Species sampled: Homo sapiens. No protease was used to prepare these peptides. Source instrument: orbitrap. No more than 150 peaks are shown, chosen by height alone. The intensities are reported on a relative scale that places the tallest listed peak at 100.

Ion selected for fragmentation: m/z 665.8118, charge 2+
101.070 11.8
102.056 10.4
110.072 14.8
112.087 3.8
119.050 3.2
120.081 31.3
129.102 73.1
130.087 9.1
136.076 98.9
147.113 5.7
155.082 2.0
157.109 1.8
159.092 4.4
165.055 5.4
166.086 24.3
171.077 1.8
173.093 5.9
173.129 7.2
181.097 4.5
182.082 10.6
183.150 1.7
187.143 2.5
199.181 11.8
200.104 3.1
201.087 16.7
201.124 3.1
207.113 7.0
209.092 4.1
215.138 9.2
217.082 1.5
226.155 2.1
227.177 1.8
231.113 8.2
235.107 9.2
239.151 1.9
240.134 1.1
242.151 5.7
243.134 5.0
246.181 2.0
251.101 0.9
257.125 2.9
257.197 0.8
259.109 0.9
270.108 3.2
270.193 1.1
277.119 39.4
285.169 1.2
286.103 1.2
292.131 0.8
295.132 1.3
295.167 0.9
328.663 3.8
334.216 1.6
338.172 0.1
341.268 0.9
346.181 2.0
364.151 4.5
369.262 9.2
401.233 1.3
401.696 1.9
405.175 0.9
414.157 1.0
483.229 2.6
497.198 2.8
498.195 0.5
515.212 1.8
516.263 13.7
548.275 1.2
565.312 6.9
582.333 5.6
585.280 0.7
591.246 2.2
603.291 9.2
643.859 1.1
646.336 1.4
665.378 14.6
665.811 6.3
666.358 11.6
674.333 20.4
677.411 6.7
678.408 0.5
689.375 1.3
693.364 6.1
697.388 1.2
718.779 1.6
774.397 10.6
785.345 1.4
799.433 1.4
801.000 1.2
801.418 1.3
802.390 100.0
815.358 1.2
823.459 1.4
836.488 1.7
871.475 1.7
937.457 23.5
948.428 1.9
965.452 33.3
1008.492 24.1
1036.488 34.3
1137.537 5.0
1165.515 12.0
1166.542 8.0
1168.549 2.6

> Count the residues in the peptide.
Number of residues: 11.

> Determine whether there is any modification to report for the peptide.
Negative.

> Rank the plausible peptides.
RIMDSAQYAEF (firm, 99%)

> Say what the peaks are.
Imm-Q at 101.070 | Imm-E at 102.056 | Imm-R-NH3 at 112.087 | Imm-F at 120.081 | Imm-Y at 136.076 | y1 at 166.086 | int AE-CO at 173.093 | int AQ at 200.104 | int AE at 201.087 | int YA-CO at 207.113 | int YA at 235.107 | b2 at 270.193 | y2-H2O at 277.119 | int QY at 292.131 | y2 at 295.132 | b6-H2O(2+) at 328.663 | int YAE at 364.151 | b3 at 401.233 | b7(2+) at 401.696 | b8(2+) at 483.229 | b4 at 516.263 | b5-H2O at 585.280 | b5 at 603.291 | a6 at 646.336 | prec(2+) at 665.811 | b6 at 674.333 | a7 at 774.397 | b7 at 802.390 | y7 at 815.358 | a8 at 937.457 | b8-NH3 at 948.428 | b8 at 965.452 | a9 at 1008.492 | b9 at 1036.488

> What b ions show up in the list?
b2, b3, b4, b5, b6, b7, b8 and b9.

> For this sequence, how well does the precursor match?
Error +5.0 ppm vs. calculated m/z 665.8084.